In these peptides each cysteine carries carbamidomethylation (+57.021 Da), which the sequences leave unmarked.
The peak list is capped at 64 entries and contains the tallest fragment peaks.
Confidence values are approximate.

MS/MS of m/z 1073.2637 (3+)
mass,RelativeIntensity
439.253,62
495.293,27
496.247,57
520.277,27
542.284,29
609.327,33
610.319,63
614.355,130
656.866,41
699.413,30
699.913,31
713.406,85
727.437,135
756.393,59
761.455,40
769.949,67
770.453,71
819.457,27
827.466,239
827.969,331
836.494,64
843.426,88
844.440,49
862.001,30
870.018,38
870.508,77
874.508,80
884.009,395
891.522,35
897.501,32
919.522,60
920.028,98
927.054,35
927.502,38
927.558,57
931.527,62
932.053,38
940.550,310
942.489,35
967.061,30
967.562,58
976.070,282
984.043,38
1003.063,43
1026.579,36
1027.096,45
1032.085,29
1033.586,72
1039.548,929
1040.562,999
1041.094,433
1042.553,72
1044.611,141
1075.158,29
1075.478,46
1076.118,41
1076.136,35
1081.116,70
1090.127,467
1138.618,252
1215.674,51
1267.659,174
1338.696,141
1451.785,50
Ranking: {"KLSEGVIFGIGNPLLDIIAEVPVSFLEGYK": 0.99}
Mass error: +0.2 ppm; Cleavages seen: 20 of 29; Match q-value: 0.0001
Explained peaks: 496.247: y4, 609.327: y5, 756.393: y6, 843.426: y7, 942.489: y8, 1039.548: y9, 520.277: y9^2, 1138.618: y10, 1267.659: y11, 1338.696: y12, 1451.785: y13, 614.355: b6, 727.437: b7, 874.508: b8, 931.527: b9, 1044.611: b10, 1215.674: b12, 656.866: b13^2, 713.406: b14^2, 769.949: b15^2, 827.466: b16^2, 884.009: b17^2, 940.550: b18^2, 976.070: b19^2, 1090.127: b21^2, 967.061: b19-18^2, 967.562: b19-17^2, 1032.085: b20-17^2, 1081.116: b21-18^2, 439.253: int PLLD, 770.453: b15^2+i, 827.969: b16^2+i

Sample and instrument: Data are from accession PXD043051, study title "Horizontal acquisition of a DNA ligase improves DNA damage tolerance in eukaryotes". Sample: Adineta vaga. The sample: material: whole animal soluble protein extract. Enzymatic digestion was performed using trypsin. Data acquired on timsTOF Pro.